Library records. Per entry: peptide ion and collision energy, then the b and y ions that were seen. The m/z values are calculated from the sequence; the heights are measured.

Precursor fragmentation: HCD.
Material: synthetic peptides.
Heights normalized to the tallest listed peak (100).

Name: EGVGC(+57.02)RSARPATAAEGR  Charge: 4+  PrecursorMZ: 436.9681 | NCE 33
175.119 13 y1
232.140 35 y2
252.132 2 y5++
361.183 26 y3
414.894 2 y12+++
432.220 28 y4
462.230 2 b14+++
468.237 9 y13+++
487.235 100 b9++
487.244 100 y14+++
500.270 2 y10++
503.257 11 y5
520.267 13 y15+++
539.274 23 y16+++
543.786 7 y11++
604.305 20 y6
675.342 3 y7
692.841 3 b14++
772.395 9 y8

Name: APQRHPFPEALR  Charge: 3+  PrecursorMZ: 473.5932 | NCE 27
169.097 3 b2
175.119 7 y1
293.171 18 y5++
295.662 7 b5++
344.188 10 b6++
359.240 5 y3
366.706 2 y6++
415.232 12 y7++
417.722 36 b7++
453.257 5 b4
466.248 1 b8++
483.761 1 y8++
488.283 4 y4
530.770 2 b9++
561.812 4 y9++
566.288 3 b10++
585.336 100 y5
590.316 40 b5
622.830 2 b11++
625.841 11 y10++
674.368 7 y11++
732.404 6 y6
829.457 4 y7
834.437 5 b7

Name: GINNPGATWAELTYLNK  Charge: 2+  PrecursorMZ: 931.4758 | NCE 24
147.113 8 y1
171.113 9 b2
261.156 32 y2
285.156 23 b3
374.240 32 y3
399.199 65 b4
496.251 11 b5
537.303 37 y4
553.273 8 b6
624.310 31 b7
638.351 35 y5
725.358 19 b8
732.380 100 y13++
751.435 22 y6
789.402 32 y14++
846.423 39 y15++
880.477 28 y7
911.437 10 b9
951.515 50 y8
982.474 7 b10
1111.517 6 b11
1137.594 54 y9
1224.601 10 b12
1238.642 67 y10
1309.679 14 y11
1325.648 7 b13
1366.700 19 y12
1463.753 95 y13
1488.712 3 b14
1577.796 6 y14
1601.796 1 b15

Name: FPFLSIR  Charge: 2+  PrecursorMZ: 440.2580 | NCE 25
175.119 6 y1
245.128 17 b2
288.203 2 y2
318.197 2 y5++
366.724 100 y6++
375.235 15 y3
392.197 6 b3
488.319 22 y4
635.388 45 y5
732.440 19 y6

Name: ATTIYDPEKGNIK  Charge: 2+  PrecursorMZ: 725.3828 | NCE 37
147.113 10 y1
173.092 7 b2
260.197 3 y2
274.140 9 b3
374.240 3 y3
387.224 4 b4
393.229 12 y7++
431.261 22 y4
450.743 3 y8++
532.275 6 y9++
559.356 21 y5
588.817 4 y10++
639.340 24 y11++
688.399 4 y6
689.864 1 y12++
785.452 100 y7
900.479 20 y8
1019.504 1 b9
1063.542 33 y9
1076.526 1 b10
1176.626 5 y10
1190.569 3 b11
1277.674 4 y11

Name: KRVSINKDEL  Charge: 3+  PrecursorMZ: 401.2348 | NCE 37
132.102 100 y1
192.640 4 b3++
236.156 5 b4++
285.203 26 b2
349.719 7 b6++
384.272 6 b3
413.767 9 b7++
471.304 53 b4
504.266 31 y4
535.801 5 b9++
584.388 30 b5
618.309 19 y5
698.431 91 b6
826.526 8 b7

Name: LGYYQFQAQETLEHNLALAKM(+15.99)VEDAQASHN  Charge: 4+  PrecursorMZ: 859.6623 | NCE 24
171.113 13 b2
270.120 17 y2
334.176 65 b3
357.152 12 y3
428.189 10 y4
497.239 17 b4
625.298 26 b5
627.284 12 y6
665.318 5 y18+++
736.695 6 y20+++
742.311 12 y7
750.859 10 y14++
772.366 17 b6
807.401 6 y15++
822.396 20 y22+++
822.742 19 b21+++
846.075 38 y23+++
864.423 17 y16++
871.354 19 y8
888.761 52 y24+++
900.425 11 b7
932.952 12 y17++
937.122 10 b24+++
937.784 100 y25+++
968.465 10 b16++
970.422 21 y9
980.470 50 y26+++
997.473 7 y18++
1034.824 44 y27+++
1054.016 10 y19++
1089.179 6 y28+++
1096.045 7 b19++
1104.539 12 y20++
1108.186 15 y29+++
1117.458 11 y10
1160.092 7 b20++
1169.061 9 y21++
1233.090 9 y22++
1233.610 15 b21++
1268.608 23 y23++
1406.172 6 y25++

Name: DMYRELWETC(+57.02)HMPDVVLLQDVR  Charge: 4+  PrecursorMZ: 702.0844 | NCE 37
175.119 39 y1
274.187 100 y2
389.214 18 y3
517.273 56 y4
630.357 68 y5
743.441 61 y6
761.316 50 b11++
808.366 10 b6
826.836 41 b12++
842.509 7 y7
932.876 57 b14++
982.410 16 b15++
994.445 12 b7
1123.488 11 b8
1384.566 17 b10
1652.665 8 b12

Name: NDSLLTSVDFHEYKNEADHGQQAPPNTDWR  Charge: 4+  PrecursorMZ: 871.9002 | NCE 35
175.119 19 y1
230.077 56 b2
317.109 23 b3
361.198 100 y2
430.193 4 b4
443.214 7 y7++
476.225 2 y3
691.316 3 y5
703.832 4 y12++
788.369 15 y6
798.360 2 y20+++
825.394 4 b14++
867.393 4 b23+++
885.421 63 y7
956.458 19 y8
981.441 2 y25+++
982.454 3 y17++
982.455 3 b17++
1063.986 3 y18++
1084.517 8 y9
1128.507 2 y19++
1212.576 3 y10
1269.597 13 y11
1406.656 5 y12

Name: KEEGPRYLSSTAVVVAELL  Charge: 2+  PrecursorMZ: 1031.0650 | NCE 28
132.102 2 y1
245.186 9 y2
258.145 2 b2
374.229 2 y3
387.187 1 b3
445.266 1 y4
544.334 6 y5
624.815 2 b11++
643.403 2 y6
660.333 24 b12++
709.867 70 b13++
759.402 100 b14++
808.936 67 b15++
844.454 62 b16++
860.426 2 b7
908.976 89 b17++
965.518 47 b18++
973.510 4 b8
1319.659 3 b12
1418.727 5 b13
1517.796 2 b14

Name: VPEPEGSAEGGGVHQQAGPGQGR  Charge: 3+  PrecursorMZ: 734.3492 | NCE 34
175.119 5 y1
197.128 39 b2
232.140 9 y2
326.171 34 b3
360.199 2 y3
417.220 2 y4
423.224 1 b4
449.728 2 y9++
514.273 20 y5
518.258 24 y10++
552.266 3 b5
567.792 1 y11++
571.295 33 y6
596.302 4 y12++
609.288 2 b6
624.813 6 y13++
642.332 33 y7
652.299 4 b14++
653.324 31 y14++
696.320 2 b7
716.329 4 b15++
717.845 18 y15++
753.364 26 y16++
767.357 2 b8
770.390 32 y8
780.358 3 b16++
796.880 13 y17++
815.876 2 b17++
825.391 53 y18++
889.912 22 y19++
896.400 1 b9
898.449 29 y9
921.424 3 b20++
938.438 100 y20++
985.454 2 b21++
1002.960 10 y21++
1035.508 19 y10
1051.486 3 y22++
1067.464 3 b12
1134.576 1 y11
1166.532 4 b13
1191.598 3 y12
1248.619 4 y13
1305.641 13 y14
1434.683 4 y15
1505.720 2 y16